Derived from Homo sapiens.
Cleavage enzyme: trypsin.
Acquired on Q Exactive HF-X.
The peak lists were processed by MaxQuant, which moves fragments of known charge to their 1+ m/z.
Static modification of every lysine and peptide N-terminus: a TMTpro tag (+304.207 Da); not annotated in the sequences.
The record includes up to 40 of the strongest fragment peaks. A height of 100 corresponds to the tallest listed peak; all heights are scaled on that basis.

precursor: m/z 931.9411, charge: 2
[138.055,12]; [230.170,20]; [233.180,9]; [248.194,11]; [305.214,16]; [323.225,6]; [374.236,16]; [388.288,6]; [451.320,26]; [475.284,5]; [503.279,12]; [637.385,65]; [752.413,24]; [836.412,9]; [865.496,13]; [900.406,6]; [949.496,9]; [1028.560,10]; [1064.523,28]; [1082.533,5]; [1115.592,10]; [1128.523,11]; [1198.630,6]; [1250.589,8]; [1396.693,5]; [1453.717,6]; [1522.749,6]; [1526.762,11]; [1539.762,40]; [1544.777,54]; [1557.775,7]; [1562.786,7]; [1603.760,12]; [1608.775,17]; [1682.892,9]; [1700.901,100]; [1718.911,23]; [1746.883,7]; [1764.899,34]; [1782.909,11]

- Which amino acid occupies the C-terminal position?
  Lysine [K].

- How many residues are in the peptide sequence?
  Number of residues: 10.

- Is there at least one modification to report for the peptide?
  Yes. Present: phosphorylation on S1 and oxidation on M3.

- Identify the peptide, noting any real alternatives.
  S[+79.9663]EM[+15.9949]SYIDGEK 0.99

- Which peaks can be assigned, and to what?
  intact tag (305.214), y1 (451.320), b2-98 (503.279), y3 (637.385), y4 (752.413), y5 (865.496), b5-98 (900.406), y6 (1028.560), y7 (1115.592), b7-98 (1128.523), y8-64 (1198.630)

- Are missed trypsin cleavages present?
  No missed cleavages.